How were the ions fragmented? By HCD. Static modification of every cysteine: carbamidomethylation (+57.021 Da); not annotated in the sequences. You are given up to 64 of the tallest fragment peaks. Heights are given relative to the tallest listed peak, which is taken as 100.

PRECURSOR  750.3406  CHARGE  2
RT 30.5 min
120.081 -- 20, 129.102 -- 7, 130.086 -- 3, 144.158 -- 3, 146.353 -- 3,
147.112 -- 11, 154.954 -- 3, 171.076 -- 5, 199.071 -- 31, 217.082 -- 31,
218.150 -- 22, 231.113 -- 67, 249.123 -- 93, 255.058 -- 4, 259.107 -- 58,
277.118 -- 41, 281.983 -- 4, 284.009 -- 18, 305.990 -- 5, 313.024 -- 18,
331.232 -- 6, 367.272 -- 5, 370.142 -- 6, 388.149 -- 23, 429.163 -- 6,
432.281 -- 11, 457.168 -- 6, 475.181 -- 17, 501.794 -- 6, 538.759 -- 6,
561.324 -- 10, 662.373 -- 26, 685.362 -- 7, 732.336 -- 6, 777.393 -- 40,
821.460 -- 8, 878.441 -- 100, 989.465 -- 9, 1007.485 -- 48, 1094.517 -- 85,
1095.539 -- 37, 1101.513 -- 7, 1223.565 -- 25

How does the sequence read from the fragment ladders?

From precursor m/z 750.3406 and charge 2+, the neutral mass comes to 1498.667 Da.

Reading from the C-terminal end, the y series starts at water plus a proton (19.018):
y1 147.112: +128.094 = K
y2 218.150: +71.038 = A
y3 331.232: +113.082 = L/I
y4 432.281: +101.049 = T
y5 561.324: +129.043 = E
y6 662.373: +101.049 = T
y7 777.393: +115.020 = D
y8 878.441: +101.048 = T
y9 1007.485: +129.044 = E
y10 1094.517: +87.032 = S
y11 1223.565: +129.048 = E
Difference between MH+ and the last y ion: 276.11 = perhaps E + F (order unknown)

Sequence with mass gaps: [gap 276.11]ESETDTETLAK. L stands for leucine or isoleucine, which have the same mass.

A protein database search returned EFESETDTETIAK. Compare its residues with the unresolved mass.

276.11 = EF (calculated 276.111)
The peptide's calculated mass is 1498.667 Da.

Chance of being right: 0.99
Identified fragments:
  120.081 immonium F
  129.102 y1-H2O
  130.086 y1-NH3
  147.112 y1
  199.071 internal ES-H2O
  217.082 internal ES
  218.150 y2
  249.123 a2
  259.107 b2-H2O
  277.118 b2
  331.232 y3
  388.149 b3-H2O
  432.281 y4
  475.181 b4-H2O
  538.759 y10-H2O^2
  561.324 y5
  662.373 y6
  777.393 y7
  878.441 y8
  989.465 y9-H2O
  1007.485 y9
  1094.517 y10
  1223.565 y11